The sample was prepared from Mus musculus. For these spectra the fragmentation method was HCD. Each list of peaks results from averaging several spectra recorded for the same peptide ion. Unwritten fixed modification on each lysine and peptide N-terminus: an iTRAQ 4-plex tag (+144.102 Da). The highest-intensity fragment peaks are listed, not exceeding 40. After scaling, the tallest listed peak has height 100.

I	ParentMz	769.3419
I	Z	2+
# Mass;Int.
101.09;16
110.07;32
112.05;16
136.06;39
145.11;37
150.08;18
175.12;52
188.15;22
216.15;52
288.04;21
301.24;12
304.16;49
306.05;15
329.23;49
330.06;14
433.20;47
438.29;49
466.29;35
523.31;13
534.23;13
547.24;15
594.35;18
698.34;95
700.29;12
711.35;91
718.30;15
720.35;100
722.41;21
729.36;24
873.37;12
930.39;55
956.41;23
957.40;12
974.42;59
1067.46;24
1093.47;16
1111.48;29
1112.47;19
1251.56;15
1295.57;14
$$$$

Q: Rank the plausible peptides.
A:
1. ALHGAQTS[Phospho]DEER (confidence 85%)
2. ALHGAQT[Phospho]SDEER (confidence 15%)
The fragments leave the site open.

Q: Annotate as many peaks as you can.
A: 720.35 parent-H3PO4++, 974.42 y9-H3PO4, 216.15 b1, 175.12 y1, 329.23 b2, 304.16 y2, 438.29 a3, 433.20 y3, 145.11 whole tag, 466.29 b3, 110.07 imm H, 1111.48 y10-H3PO4, 188.15 a1, 722.41 b6, 1112.47 y10-H3PO4 iso1, 594.35 b5, 718.30 y6-H3PO4, 523.31 b4, 301.24 a2

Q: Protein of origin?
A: SRA stem-loop-interacting RNA-binding protein, mitochondrial (Slirp, Q9D8T7), residues 98 to 109.

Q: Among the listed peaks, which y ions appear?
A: y1, y2 and y3.

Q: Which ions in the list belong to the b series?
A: b1, b2, b3, b4, b5 and b6.